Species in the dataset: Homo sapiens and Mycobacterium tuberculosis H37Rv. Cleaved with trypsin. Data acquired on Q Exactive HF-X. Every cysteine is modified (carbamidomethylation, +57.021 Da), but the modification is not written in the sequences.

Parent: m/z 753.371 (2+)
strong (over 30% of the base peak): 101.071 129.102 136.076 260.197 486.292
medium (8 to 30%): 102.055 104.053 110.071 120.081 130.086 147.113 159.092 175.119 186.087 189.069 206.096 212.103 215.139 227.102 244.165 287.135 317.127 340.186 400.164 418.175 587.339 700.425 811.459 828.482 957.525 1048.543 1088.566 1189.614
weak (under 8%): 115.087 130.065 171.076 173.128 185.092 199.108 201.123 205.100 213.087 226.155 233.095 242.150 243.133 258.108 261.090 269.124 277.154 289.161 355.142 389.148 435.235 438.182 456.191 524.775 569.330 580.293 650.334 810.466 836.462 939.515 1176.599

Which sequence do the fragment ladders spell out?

The precursor ion at m/z 753.371 carries charge 2+, so its neutral mass is 1504.727 Da.

y series read C-terminus first; origin at water plus a proton (19.018):
y1 147.113: +128.095 = K
y2 260.197: +113.084 = L/I
y4 486.292: +226.095 = possibly E + P (order not shown)
y5 587.339: +101.047 = T
y6 700.425: +113.086 = L/I
y7 828.482: +128.057 = Q
y8 957.525: +129.043 = E
y9 1088.566: +131.041 = M
y10 1189.614: +101.048 = T
Gap from the last y ion to MH+: 316.12 = possibly C(+57.02) + R (order not shown)

b series from the N-terminal end, starting value H+ (1.007):
b2 189.069: +188.062 = possibly G + M, or S + T (order not shown)
b3 317.127: +128.058 = Q
b4 418.175: +101.048 = T

Together the steps give {188.062}QTMEQLT{226.095}LK, with each open stretch written as its mass. Any L could be I.

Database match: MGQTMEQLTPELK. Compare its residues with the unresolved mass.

188.062: MG, 188.062 by calculation
226.095: PE, 226.095 by calculation
Peptide mass: 1504.727 Da (calculated).

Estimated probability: 0.99
Assignments:
imm Q 101.07
imm E 102.06
imm M 104.05
y_1-18 129.10
y_1-17 130.09
y_1 147.11
int GQ 186.09
b_2 189.07
int TP 199.11
int TM-28 205.10
int LT 215.14
int PE 227.10
int TM 233.10
int QL 242.15
int EL 243.13
int EQ 258.11
y_2 260.20
int ME 261.09
int GQT-18 269.12
int GQT 287.14
b_3 317.13
int PEL 340.19
int MEQ 389.15
b_4-18 400.16
b_4 418.18
y_4 486.29
y_5-18 569.33
y_5 587.34
y_11-18(2+) 650.33
y_6 700.43
y_7-18 810.47
y_7-17 811.46
y_7 828.48
y_8-18 939.52
y_8 957.53
y_9 1088.57
y_10 1189.61